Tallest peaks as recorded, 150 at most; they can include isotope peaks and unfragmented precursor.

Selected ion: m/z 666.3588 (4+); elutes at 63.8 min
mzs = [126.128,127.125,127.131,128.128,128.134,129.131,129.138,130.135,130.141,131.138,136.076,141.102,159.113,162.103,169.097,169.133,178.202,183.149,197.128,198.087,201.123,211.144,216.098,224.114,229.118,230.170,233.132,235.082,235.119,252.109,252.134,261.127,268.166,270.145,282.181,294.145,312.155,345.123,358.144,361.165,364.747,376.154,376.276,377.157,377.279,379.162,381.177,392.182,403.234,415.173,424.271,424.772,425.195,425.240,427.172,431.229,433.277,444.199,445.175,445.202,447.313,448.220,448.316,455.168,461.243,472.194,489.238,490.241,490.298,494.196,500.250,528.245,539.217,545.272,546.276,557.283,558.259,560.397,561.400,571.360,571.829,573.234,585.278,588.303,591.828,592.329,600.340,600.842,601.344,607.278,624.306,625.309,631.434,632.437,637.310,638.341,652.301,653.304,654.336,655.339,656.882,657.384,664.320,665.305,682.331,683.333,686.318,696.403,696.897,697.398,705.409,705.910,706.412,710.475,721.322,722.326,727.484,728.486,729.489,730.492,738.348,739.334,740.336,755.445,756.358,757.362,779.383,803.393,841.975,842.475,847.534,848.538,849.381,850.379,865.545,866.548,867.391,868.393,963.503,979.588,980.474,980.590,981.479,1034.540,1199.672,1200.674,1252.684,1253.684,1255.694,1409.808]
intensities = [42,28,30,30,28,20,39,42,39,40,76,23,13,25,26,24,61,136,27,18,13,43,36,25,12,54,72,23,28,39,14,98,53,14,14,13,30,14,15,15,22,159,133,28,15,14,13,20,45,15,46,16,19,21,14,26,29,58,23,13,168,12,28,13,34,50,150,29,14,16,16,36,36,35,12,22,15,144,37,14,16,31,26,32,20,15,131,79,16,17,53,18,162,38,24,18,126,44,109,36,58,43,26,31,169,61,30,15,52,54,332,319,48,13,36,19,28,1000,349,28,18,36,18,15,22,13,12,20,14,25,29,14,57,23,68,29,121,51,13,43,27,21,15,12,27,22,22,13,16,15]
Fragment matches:
  376.276 y1
  447.313 y2
  560.397 y3
  631.434 y4
  728.486 y5
  364.747 y5++
  865.545 y6
  433.277 y6++
  979.588 y7
  490.298 y7++
  571.829 y8++
  1199.672 y9
  600.340 y9++
  656.882 y10++
  1409.808 y11
  705.409 y11++
  841.975 y14++
  261.127 b2
  376.154 b3
  489.238 b4
  652.301 b5
  739.334 b6
  867.391 b7
  980.474 b8
  591.828 y9-NH3++
  696.897 y11-NH3++
  197.128 b2-CH4SO
  312.155 b3-CH4SO
  358.144 b3-H2O
  425.240 b4-CH4SO
  588.303 b5-CH4SO
  721.322 b6-H2O
  803.393 b7-CH4SO
  849.381 b7-H2O
  233.132 a2
  461.243 a4
  624.306 a5
  141.102 int PA-CO
  169.097 int PA
  183.149 int PI-CO
  198.087 int SQ-H2O
  201.123 int IS
  211.144 int PI
  216.098 int SQ
  224.114 int NH-CO
  229.118 int LD
  235.119 int HP
  252.109 int NH
  268.166 int PIG
  282.181 int PAL
  379.162 int YSQ
  392.182 int DLY
  415.173 int YNH
  431.229 int PIGY
  448.220 int IGYN
  472.194 int GYNH
  545.272 int PIGYN
  682.331 int PIGYNH
  136.076 immonium Y
  230.170 intact tag
  126.128 tag reporter
  127.125 tag reporter
  127.131 tag reporter
  128.128 tag reporter
  128.134 tag reporter
  129.131 tag reporter
  129.138 tag reporter
  130.135 tag reporter
  130.141 tag reporter
  131.138 tag reporter
  377.157 b3 iso1
  377.279 y1 iso1
  448.316 y2 iso1
  490.241 b4 iso1
  546.276 int PIGYN iso1
  561.400 y3 iso1
  592.329 y9-NH3++ iso1
  600.842 y9++ iso1
  601.344 y9++ iso2
  625.309 a5 iso1
  632.437 y4 iso1
  653.304 b5 iso1
  657.384 y10++ iso1
  683.333 int PIGYNH iso1
  697.398 y11-NH3++ iso1
  705.910 y11++ iso1
  706.412 y11++ iso2
  722.326 b6-H2O iso1
  729.489 y5 iso1
  730.492 y5 iso2
  740.336 b6 iso1
  842.475 y14++ iso1
  850.379 b7-H2O iso1
  866.548 y6 iso1
  868.393 b7 iso1
  980.590 y7 iso1
  981.479 b8 iso1
  1200.674 y9 iso1
Best hit: M[+15.9949]LDLYSQISSVPIGYNHPALAK[+229.1629]
How sure: near certain
Chemical formula: C118[13C]4H193N28[15N]O35S
Error: +0.8 ppm
Explained intensity: 84%
Protein: 4-aminobutyrate aminotransferase, mitochondrial (Abat, P61922)
Position in protein: 93-114
Precursor neutral mass: 2661.406 Da

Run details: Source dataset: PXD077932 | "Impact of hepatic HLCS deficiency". Species sampled: Mus musculus. Sample conditions: run type: fraction series; material: liver; genotype: Hlcs floxed; time: 24 h fasted; tmt mix: eGFP-injected control and iCre-injected Hlcs liver knockout; fraction: 7. The digesting enzyme was trypsin. Peptides were fragmented with HCD and the spectra were recorded on Orbitrap Fusion Lumos.